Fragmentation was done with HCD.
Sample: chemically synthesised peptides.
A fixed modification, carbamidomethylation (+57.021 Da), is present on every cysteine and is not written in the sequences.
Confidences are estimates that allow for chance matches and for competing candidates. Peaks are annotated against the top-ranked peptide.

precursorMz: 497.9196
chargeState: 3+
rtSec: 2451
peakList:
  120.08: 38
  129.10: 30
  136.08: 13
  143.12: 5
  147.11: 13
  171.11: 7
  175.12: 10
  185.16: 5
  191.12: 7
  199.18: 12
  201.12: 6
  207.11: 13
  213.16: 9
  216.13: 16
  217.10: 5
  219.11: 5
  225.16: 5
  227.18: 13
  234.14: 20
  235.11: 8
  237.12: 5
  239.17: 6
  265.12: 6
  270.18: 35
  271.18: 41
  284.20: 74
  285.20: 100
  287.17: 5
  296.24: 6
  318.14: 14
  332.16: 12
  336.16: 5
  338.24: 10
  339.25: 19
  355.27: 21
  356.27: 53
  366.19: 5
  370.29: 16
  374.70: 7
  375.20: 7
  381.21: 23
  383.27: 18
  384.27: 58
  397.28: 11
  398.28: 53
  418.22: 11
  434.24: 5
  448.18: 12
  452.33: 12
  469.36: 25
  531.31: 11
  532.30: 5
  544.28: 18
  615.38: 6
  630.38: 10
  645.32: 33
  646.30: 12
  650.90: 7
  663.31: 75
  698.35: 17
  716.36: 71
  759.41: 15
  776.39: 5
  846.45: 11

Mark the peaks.
147.11: y1
234.14: y2
381.21: y3
544.28: y4
645.32: y5
716.36: y6
216.13: b2
287.17: b3
434.24: b4
663.31: b6
332.16: b6++
776.39: b7
129.10: y1-H2O
698.35: y6-H2O
318.14: int(ATY-H2O)
336.16: int(ATY)
448.18: int(AFND)
120.08: immonium F
136.08: immonium Y

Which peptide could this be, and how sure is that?
SKAFNDIATYFSK
Conf.: 99%

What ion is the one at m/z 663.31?
Assignment for m/z 663.31: b6, i.e. the first 6 residues (SKAFND), charge 1+.

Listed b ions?
b2, b3, b4, b6 and b7.